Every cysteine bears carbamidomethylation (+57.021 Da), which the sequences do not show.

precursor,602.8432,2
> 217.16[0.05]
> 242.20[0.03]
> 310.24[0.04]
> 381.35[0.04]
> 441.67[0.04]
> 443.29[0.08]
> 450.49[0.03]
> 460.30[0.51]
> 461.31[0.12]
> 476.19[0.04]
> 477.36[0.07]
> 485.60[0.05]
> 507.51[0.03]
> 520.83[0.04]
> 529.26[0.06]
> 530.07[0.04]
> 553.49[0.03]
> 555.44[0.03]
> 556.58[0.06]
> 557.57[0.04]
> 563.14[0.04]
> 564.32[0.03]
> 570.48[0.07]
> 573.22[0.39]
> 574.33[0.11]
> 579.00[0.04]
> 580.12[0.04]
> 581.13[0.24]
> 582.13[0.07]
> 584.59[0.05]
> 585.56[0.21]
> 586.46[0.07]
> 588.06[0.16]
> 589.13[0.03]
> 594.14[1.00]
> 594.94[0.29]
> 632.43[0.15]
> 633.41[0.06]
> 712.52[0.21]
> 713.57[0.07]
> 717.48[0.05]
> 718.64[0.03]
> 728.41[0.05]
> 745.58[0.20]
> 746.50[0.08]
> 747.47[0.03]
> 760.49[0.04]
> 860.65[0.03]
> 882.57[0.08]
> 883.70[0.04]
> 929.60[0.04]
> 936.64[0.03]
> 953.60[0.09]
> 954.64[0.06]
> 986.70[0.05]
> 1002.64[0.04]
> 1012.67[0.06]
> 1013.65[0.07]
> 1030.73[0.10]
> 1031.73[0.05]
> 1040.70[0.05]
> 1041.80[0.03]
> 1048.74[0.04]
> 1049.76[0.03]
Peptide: FSAK[Acetyl]RLPSTR
Confidence: very high, 99%
Modifications: acetylation on K4
Elemental formula: C53H89N17O15
Theoretical neutral mass: 1203.6724 Da
Precursor error: -0.5 ppm
Intensity explained: 62%
Bond coverage: 5 of 9
Protein match: Histone acetyltransferase p300 (EP300, Q09472)
Protein positions: 1288-1297
Organism: Homo sapiens
Annotated peaks: [(594.14, "precursor-H2O++"), (460.30, "y4"), (573.22, "y5"), (712.52, "y6-NH3"), (745.58, "b6"), (632.43, "b5"), (461.31, "y4 iso1"), (574.33, "y5 iso1"), (1030.73, "b9"), (953.60, "y8-NH3"), (882.57, "y7-NH3"), (746.50, "b6 iso1"), (443.29, "y4-NH3"), (713.57, "y6-NH3 iso1"), (1013.65, "b9-NH3"), (954.64, "y8-NH3 iso1"), (633.41, "b5 iso1"), (1012.67, "b9-H2O"), (1031.73, "b9 iso1"), (728.41, "b6-NH3"), (217.16, "b2-H2O"), (1040.70, "y9-NH3"), (883.70, "y7-NH3 iso1"), (929.60, "b8"), (476.19, "b4"), (1041.80, "y9-NH3 iso1"), (555.44, "y5-H2O")]

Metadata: The digest was prepared with trypsin. MS2 spectra: CID, acquired on LTQ Orbitrap Elite. MS2 resolution: low (0.5 m/z tolerance).